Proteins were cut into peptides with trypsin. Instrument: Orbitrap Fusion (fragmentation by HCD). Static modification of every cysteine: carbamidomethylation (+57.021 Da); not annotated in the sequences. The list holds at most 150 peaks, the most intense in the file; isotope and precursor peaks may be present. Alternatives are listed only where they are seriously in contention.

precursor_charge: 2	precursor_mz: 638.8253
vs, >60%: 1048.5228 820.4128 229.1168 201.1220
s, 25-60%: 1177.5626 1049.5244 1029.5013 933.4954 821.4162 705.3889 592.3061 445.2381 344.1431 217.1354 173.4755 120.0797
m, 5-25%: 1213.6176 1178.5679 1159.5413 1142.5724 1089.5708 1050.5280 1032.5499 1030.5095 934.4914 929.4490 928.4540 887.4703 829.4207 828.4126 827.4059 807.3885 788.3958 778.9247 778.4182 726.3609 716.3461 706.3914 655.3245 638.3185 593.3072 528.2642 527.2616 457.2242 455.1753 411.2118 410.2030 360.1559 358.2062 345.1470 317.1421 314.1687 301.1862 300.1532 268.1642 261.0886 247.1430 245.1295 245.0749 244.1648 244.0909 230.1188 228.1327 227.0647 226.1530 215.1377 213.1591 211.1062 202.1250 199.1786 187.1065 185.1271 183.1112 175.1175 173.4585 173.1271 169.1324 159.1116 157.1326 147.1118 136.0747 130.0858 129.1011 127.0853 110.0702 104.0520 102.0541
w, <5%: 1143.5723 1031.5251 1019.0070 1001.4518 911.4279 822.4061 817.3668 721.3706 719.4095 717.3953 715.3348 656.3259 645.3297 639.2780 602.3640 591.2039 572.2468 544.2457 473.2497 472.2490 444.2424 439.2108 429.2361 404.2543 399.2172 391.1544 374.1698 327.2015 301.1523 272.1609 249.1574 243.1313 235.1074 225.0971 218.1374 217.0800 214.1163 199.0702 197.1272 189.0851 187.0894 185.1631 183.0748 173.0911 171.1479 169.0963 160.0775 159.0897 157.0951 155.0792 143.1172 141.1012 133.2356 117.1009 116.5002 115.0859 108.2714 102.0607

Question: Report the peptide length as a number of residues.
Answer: 12 residues.

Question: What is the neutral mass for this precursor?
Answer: 1275.636 Da, found by subtracting 1.00728 from the m/z and multiplying the difference by 2.

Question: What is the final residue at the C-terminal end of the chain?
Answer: K (lysine).

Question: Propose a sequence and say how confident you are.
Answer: VEDLDLFSGGPK
Conf.: almost certain
Other candidates: none close

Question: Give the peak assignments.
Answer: 147.11 y1, 244.16 y2, 301.19 y3, 358.21 y4, 445.24 y5, 592.31 y6, 705.39 y7, 820.41 y8, 933.50 y9, 1048.52 y10, 1177.56 y11, 229.12 b2, 344.14 b3, 457.22 b4, 572.25 b5, 129.10 y1-H2O, 130.09 y1-NH3, 226.15 y2-H2O, 211.11 b2-H2O, 439.21 b4-H2O, 201.12 a2, 127.09 internal GP-CO, 155.08 internal GP, 217.08 internal ED-CO, 227.06 internal ED-H2O, 235.11 internal FS, 245.07 internal ED, 102.05 immonium E, 120.08 immonium F, 202.13 a2 M+1, 230.12 b2 M+1, 345.15 b3 M+1, 593.31 y6 M+1, 706.39 y7 M+1, 821.42 y8 M+1, 934.49 y9 M+1, 1049.52 y10 M+1, 1050.53 y10 M+2, 1178.57 y11 M+1

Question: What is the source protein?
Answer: Laminin subunit beta-1-like protein (ROHU_033582, A0A498LCJ8), residues 898 to 909 (not unique: other genes encoding it, 1).

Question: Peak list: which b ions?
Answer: b2, b3, b4 and b5.

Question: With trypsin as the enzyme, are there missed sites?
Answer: None present.

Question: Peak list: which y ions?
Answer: y1, y2, y3, y4, y5, y6, y7, y8, y9, y10 and y11.